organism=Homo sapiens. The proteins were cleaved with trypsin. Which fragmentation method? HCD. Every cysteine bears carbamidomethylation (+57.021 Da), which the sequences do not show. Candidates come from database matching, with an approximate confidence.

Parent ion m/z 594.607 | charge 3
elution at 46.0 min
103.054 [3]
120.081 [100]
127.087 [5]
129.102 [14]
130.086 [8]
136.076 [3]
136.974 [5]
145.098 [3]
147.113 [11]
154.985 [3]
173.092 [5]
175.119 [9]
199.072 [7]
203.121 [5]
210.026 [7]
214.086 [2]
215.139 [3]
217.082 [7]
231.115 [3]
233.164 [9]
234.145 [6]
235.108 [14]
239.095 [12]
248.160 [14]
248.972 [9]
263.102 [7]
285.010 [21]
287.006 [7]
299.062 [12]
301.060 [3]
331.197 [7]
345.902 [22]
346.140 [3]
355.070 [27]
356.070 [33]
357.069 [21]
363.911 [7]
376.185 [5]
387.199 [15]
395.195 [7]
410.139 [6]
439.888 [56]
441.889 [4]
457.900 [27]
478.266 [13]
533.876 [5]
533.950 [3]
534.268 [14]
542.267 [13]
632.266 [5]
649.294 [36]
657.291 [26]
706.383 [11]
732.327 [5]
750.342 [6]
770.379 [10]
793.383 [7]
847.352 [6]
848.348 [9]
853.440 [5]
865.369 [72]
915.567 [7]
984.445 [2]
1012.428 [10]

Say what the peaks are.
147.113 y1, 248.160 y2, 395.195 y3, 542.267 y4, 657.291 y5, 770.379 y6, 387.199 b3, 534.268 b4, 649.294 b5, 750.342 b6, 865.369 b7, 1012.428 b8, 129.102 y1-H2O, 130.086 y1-NH3, 331.197 y3-CH4SO, 478.266 y4-CH4SO, 853.440 y7-CH4SO, 632.266 b5-NH3, 732.327 b6-H2O, 847.352 b7-H2O, 848.348 b7-NH3, 984.445 a8, 199.072 DT-H2O internal, 217.082 DT internal, 235.108 FD-CO internal, 263.102 FD internal, 376.185 DFL internal, 410.139 DFM(ox) internal, 120.081 imm. F

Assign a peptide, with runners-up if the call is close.
#1 RTEFDTDFLDFM(ox)TK (very strong)